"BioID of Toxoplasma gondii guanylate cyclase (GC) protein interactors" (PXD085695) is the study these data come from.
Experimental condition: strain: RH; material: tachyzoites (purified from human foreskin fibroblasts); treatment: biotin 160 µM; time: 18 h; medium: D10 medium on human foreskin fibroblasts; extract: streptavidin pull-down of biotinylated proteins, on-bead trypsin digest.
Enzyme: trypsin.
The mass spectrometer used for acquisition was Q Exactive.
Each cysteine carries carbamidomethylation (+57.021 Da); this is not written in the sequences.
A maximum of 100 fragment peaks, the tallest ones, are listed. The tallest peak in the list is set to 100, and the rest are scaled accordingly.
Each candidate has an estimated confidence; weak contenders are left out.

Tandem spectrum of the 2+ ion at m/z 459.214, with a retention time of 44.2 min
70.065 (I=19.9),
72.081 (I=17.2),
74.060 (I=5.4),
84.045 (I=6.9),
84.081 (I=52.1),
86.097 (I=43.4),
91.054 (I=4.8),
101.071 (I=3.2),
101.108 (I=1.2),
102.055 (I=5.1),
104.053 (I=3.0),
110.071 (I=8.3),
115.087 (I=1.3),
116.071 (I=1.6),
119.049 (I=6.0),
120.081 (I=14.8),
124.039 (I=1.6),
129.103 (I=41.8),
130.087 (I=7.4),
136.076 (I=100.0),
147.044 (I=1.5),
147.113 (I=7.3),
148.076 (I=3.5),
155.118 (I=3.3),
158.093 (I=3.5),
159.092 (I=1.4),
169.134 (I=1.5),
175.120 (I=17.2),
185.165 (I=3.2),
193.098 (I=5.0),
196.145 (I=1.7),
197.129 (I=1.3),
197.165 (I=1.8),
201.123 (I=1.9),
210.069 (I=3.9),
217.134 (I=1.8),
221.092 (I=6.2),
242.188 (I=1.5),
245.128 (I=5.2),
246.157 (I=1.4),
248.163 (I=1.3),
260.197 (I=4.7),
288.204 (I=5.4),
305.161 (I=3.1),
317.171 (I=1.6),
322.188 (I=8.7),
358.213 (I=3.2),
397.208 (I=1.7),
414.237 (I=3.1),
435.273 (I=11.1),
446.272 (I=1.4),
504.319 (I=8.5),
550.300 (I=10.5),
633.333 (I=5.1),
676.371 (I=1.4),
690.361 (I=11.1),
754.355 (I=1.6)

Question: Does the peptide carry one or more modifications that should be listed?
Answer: Yes. To report: oxidation on M3.

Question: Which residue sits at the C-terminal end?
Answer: Arginine (R).

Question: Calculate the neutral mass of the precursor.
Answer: Take the m/z, subtract 1.00728, multiply what remains by 2, and you get 916.413 Da.

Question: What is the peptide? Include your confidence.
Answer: YGM(+15.99)DIFR - very high, 99%

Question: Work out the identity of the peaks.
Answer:
86.097 → Imm-L/I
104.053 → Imm-M
120.081 → Imm-F
136.076 → Imm-Y
158.093 → y1-NH3
175.120 → y1
193.098 → a2
221.092 → b2
305.161 → y2-NH3
322.188 → y2
435.273 → y3
550.300 → y4
633.333 → y5-CH4SO
690.361 → y6-CH4SO
754.355 → y6

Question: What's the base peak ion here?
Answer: m/z 136.076 is assigned as Imm-Y, that is, the immonium ion of tyrosine.

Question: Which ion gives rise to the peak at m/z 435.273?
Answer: m/z 435.273 is identified as y3, representing the last 3 residues (IFR), charge 1+.

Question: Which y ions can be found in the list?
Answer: y1, y2, y3, y4 and y6.